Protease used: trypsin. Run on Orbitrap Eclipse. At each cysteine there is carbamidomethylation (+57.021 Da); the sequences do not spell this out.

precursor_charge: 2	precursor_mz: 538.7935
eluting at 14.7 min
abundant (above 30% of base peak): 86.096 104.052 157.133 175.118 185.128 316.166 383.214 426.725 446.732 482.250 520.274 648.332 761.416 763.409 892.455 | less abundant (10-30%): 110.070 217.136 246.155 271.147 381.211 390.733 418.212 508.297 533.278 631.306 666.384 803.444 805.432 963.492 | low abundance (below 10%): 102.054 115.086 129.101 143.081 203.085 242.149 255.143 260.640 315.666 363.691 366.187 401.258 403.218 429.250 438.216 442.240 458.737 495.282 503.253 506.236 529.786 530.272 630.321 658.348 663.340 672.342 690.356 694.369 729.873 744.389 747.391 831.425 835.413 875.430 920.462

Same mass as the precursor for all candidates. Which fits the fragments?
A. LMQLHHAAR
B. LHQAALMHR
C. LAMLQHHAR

The answer is C. Matched fragment ions of the b and y series: 5 for A, 4 for B and 17 for C.

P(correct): 99%
Identified fragments: y1+ (175.12), y2+ (246.16), y3+ (383.21), y4+ (520.27), y4++ (260.64), y5+ (648.33), y6+ (761.42), y6++ (381.21), y7+ (892.46), y7++ (446.73), y8+ (963.49), y8++ (482.25), b2+ (185.13), b3+ (316.17), b4+ (429.25), b6+ (694.37), b7+ (831.43), y3-NH3+ (366.19), y5-NH3+ (631.31), y6-NH3+ (744.39), y7-NH3+ (875.43), y7-NH3++ (438.22), a2+ (157.13), a4+ (401.26), precursor-H2O++ (529.79), int. AM (203.09), int. LQ (242.15), imm. L/I (86.10), imm. M (104.05), imm. H (110.07)